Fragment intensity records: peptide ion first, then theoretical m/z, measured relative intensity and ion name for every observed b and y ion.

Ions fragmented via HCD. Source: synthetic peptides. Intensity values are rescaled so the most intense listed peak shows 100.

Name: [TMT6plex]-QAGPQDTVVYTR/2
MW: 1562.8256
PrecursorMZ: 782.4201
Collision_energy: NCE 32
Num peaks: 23
175.119 36 y1
276.167 9 y2
358.229 93 b1
429.266 54 b2
439.230 13 y3
486.287 39 b3
538.298 10 y4
539.780 1 y9²⁺
583.340 1 b4
637.367 5 y5
711.399 10 b5
738.414 100 y6
826.426 75 b6
853.441 10 y7
927.473 20 b7
981.500 3 y8
1026.542 31 b8
1078.553 27 y9
1125.610 29 b9
1135.574 54 y10
1206.611 77 y11
1288.673 9 b10
1389.721 13 b11

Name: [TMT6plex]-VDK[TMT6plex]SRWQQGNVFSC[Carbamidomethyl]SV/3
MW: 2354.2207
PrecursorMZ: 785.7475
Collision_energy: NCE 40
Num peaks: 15
118.086 13 y1
205.118 23 y2
329.239 7 b1
365.149 6 y3
401.265 2 b3²⁺
444.266 21 b2
522.832 7 b5²⁺
615.872 4 b6²⁺
679.901 6 b7²⁺
743.930 5 b8²⁺
772.441 12 b9²⁺
829.462 100 b10²⁺
878.997 14 b11²⁺
952.531 5 b12²⁺
996.047 2 b13²⁺

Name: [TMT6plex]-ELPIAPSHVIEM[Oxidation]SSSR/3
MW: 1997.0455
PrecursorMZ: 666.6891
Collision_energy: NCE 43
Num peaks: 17
175.119 18 y1
262.151 4 y2
349.183 8 y3
359.213 49 b1
436.215 8 y4
472.297 100 b2
531.256 1 y9²⁺
537.811 4 b8²⁺
569.350 21 b3
583.250 2 y5
587.345 2 b9²⁺
682.434 42 b4
712.293 3 y6
753.471 43 b5
825.377 5 y7
924.445 3 y8
937.556 10 b7

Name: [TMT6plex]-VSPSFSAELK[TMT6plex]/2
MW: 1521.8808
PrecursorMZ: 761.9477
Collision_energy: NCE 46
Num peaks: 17
329.239 100 b1
376.276 60 y1
416.271 62 b2
489.360 38 y2
513.323 3 b3
600.355 21 b4
618.402 16 y3
689.440 12 y4
747.424 13 b5
776.472 14 y5
834.456 15 b6
905.493 8 b7
923.540 4 y6
1010.572 3 y7
1034.536 7 b8
1107.625 6 y8
1194.657 2 y9

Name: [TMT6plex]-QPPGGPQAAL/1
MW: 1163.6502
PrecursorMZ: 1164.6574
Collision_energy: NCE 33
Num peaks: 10
358.229 23 b1
455.282 7 b2
499.287 3 y5
609.356 3 b4
666.377 6 b5
710.383 10 y8
807.436 100 y9
891.489 2 b7
962.526 3 b8
1033.563 2 b9

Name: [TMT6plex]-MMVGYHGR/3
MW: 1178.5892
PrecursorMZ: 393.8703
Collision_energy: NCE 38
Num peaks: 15
175.119 65 y1
185.103 42 y3²⁺
232.140 46 y2
266.635 5 y4²⁺
295.146 5 y5²⁺
361.211 100 b1
369.199 44 y3
492.251 73 b2
532.263 12 y4
589.284 32 y5
591.320 17 b3
648.341 23 b4
688.353 6 y6
811.404 1 b5
819.393 2 y7

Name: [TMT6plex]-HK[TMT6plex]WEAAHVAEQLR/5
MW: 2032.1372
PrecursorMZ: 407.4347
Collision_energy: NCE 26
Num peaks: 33
175.119 16 y1
184.118 28 b1²⁺
242.167 4 b2³⁺
288.203 20 y2
304.194 25 b3³⁺
308.674 2 y5²⁺
347.208 22 b4³⁺
358.208 4 y6²⁺
362.747 86 b2²⁺
367.229 11 b1
370.887 15 b5³⁺
394.566 9 b6³⁺
416.262 26 y3
426.738 13 y7²⁺
437.226 3 y11³⁺
440.252 73 b7³⁺
455.787 17 b3²⁺
462.257 6 y8²⁺
473.275 10 b8³⁺
496.954 7 b9³⁺
497.775 15 y9²⁺
520.308 11 b4²⁺
539.968 7 b10³⁺
545.304 42 y4
555.827 23 b5²⁺
562.296 16 y10²⁺
582.654 1 b11³⁺
591.345 100 b6²⁺
616.341 49 y5
655.336 4 y11²⁺
659.875 7 b7²⁺
715.410 11 y6
852.469 2 y7

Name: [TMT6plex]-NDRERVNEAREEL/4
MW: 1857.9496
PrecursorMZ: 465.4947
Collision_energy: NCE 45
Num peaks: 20
132.102 47 y1
300.833 18 b5³⁺
308.174 32 b3²⁺
344.213 47 b1
371.870 18 b7³⁺
372.696 49 b4²⁺
414.884 36 b8³⁺
438.564 35 b9³⁺
459.240 100 b2
467.580 6 y11³⁺
500.280 12 b6²⁺
546.288 16 y4
617.325 44 y5
621.823 17 b8²⁺
622.815 9 y10²⁺
657.342 46 b9²⁺
744.384 9 b4
746.368 18 y6
860.411 10 y7
959.479 9 y8

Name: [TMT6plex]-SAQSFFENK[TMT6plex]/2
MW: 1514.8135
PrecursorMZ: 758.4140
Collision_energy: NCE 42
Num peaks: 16
317.202 100 b1
376.276 53 y1
388.239 85 b2
490.319 67 y2
516.298 89 b3
603.330 80 b4
619.361 38 y3
750.398 58 b5
766.430 34 y4
897.467 23 b6
913.498 16 y5
1000.530 17 y6
1026.509 21 b7
1128.589 6 y7
1140.552 7 b8
1199.626 6 y8

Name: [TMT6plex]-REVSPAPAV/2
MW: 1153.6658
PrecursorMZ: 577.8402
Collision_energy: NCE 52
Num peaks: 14
118.086 28 y1
189.123 69 y2
286.176 77 y3
351.211 73 b4²⁺
386.271 100 b1
399.737 52 b5²⁺
435.256 20 b6²⁺
483.782 3 b7²⁺
515.314 70 b2
519.301 3 b8²⁺
614.382 34 b3
701.414 42 b4
798.467 34 b5
869.504 20 b6

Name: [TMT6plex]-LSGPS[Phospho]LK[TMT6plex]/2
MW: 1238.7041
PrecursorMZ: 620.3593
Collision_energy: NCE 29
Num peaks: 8
343.254 97 b1
376.276 83 y1
430.286 56 b2
487.308 44 b3
489.360 100 y2
751.359 10 b5
810.432 14 y5
897.464 24 y6

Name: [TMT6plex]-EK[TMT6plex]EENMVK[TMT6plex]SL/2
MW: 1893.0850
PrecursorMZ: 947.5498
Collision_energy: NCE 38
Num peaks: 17
359.213 36 b1
544.803 22 b5²⁺
576.392 99 y3
610.323 31 b6²⁺
675.460 23 y4
716.471 35 b2
768.447 50 y9²⁺
806.501 25 y5
838.486 100 b8²⁺
845.513 46 b3
882.002 43 b9²⁺
920.544 22 y6
974.556 51 b4
1049.586 30 y7
1088.599 52 b5
1219.639 52 b6
1318.708 45 b7

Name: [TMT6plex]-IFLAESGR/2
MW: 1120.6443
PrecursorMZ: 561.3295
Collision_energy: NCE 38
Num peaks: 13
175.119 57 y1
232.140 10 y2
319.172 100 y3
343.254 78 b1
448.215 10 y4
490.323 73 b2
519.252 22 y5
603.407 66 b3
632.336 22 y6
674.444 58 b4
779.405 76 y7
803.486 41 b5
890.518 9 b6